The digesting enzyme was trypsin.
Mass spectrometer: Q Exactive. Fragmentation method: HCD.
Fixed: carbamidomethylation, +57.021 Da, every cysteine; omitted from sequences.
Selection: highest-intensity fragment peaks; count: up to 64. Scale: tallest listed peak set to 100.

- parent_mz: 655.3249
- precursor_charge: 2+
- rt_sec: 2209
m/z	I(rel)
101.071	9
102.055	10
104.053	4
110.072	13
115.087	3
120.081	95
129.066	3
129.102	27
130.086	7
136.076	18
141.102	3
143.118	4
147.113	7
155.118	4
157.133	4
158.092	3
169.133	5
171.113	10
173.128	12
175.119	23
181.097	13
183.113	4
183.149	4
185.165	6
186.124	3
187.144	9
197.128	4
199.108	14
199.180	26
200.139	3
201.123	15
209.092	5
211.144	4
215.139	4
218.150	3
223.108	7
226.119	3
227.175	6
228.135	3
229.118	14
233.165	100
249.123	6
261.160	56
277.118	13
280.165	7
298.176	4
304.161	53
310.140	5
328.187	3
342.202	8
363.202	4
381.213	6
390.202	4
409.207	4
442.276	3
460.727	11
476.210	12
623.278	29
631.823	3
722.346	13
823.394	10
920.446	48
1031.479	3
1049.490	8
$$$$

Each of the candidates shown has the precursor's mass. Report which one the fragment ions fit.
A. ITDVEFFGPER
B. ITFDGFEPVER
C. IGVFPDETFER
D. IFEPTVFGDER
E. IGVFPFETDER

(D)

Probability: 99%
Ions assigned:
  175.119 y1
  304.161 y2
  476.210 y4
  623.278 y5
  722.346 y6
  823.394 y7
  920.446 y8
  460.727 y8^2
  1049.490 y9
  261.160 b2
  390.202 b3
  158.092 y1-NH3
  1031.479 y9-H2O
  233.165 a2
  171.113 int(PT-CO)
  173.128 int(TV-CO)
  181.097 int(PT-H2O)
  183.113 int(TV-H2O)
  199.108 int(PT)
  201.123 int(TV)
  249.123 int(FE-CO)
  277.118 int(FE)
  280.165 int(PTV-H2O)
  298.176 int(PTV)
  102.055 immonium E
  120.081 immonium F